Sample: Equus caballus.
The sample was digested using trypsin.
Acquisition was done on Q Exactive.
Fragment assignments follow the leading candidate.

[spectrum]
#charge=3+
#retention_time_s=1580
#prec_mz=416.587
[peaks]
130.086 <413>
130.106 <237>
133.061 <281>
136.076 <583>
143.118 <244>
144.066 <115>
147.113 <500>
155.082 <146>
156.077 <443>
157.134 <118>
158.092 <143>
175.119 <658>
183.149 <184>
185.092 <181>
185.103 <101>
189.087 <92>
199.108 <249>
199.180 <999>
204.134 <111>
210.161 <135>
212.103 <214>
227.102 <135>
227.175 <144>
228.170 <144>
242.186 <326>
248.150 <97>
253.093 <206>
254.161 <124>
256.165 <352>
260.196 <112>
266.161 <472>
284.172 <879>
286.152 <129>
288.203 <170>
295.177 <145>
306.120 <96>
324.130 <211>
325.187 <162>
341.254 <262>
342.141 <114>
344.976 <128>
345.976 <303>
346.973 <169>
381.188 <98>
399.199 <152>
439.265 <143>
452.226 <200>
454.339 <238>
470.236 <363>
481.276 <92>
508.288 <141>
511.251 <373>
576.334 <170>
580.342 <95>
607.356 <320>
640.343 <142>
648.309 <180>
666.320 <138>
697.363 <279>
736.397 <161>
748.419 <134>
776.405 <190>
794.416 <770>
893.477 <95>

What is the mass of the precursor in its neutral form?
It comes to 1246.739 Da, via (m/z − 1.00728) × 3.

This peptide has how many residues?
It contains 12 residues.

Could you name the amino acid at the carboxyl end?
It is lysine (K).

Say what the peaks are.
* 147.113 = y(1)+
* 284.172 = y(2)+
* 399.199 = y(3)+
* 470.236 = y(4)+
* 640.343 = y(6)+
* 697.363 = y(7)+
* 794.416 = y(8)+
* 893.477 = y(9)+
* 227.175 = b(2)+
* 454.339 = b(4)+
* 130.086 = y(1)-NH3+
* 266.161 = y(2)-H2O+
* 381.188 = y(3)-H2O+
* 452.226 = y(4)-H2O+
* 776.405 = y(8)-H2O+
* 199.180 = a(2)+
* 212.103 = internal-PGG
* 324.130 = internal-ADH
* 325.187 = internal-PGGL
* 341.254 = internal-IKV
* 511.251 = internal-PGGLAD

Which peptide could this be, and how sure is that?
* LIKVPGGLADHK: almost certain, 99%

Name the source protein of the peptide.
Decorin (DCN, O46542), residues 282 to 293.

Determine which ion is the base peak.
For m/z 199.180, the assignment is a(2)+: the first 2 residues (LI), charge 1+, minus CO.

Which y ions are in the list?
y1, y2, y3, y4, y6, y7, y8 and y9.